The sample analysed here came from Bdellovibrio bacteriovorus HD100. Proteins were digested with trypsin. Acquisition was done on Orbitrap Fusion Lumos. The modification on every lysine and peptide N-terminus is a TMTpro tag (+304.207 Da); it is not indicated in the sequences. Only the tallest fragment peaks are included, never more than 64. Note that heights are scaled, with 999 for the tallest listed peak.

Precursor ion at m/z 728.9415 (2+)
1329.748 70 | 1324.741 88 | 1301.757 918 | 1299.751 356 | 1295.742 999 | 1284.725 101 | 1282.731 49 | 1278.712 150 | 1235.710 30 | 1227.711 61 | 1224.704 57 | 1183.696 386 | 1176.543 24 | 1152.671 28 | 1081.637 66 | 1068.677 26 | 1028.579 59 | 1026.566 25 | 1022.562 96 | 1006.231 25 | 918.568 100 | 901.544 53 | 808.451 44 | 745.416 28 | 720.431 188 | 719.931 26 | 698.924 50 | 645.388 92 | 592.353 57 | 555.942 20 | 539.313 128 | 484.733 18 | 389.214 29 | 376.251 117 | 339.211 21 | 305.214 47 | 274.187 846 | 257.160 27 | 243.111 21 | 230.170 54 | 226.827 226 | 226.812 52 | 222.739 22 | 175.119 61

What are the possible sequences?
AYPKDVR - almost certain, 99%

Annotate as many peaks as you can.
175.119 = y1+; 257.160 = y2-NH3+; 274.187 = y2+; 305.214 = cleaved tag; 376.251 = b1+; 389.214 = y3+; 539.313 = b2+; 592.353 = b5++; 645.388 = PKD internal; 719.931 = prec-H2O++; 720.431 = prec-NH3++; 808.451 = YPKD internal; 901.544 = y5-NH3+; 918.568 = y5+; 1068.677 = b4+; 1081.637 = y6+; 1183.696 = b5+

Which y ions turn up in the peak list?
y1, y2, y3, y5 and y6.

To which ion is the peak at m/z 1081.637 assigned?
m/z 1081.637 is identified as y6+, representing the last 6 residues (YPKDVR), charge 1+.

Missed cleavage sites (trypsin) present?
It contains 1, located after K4.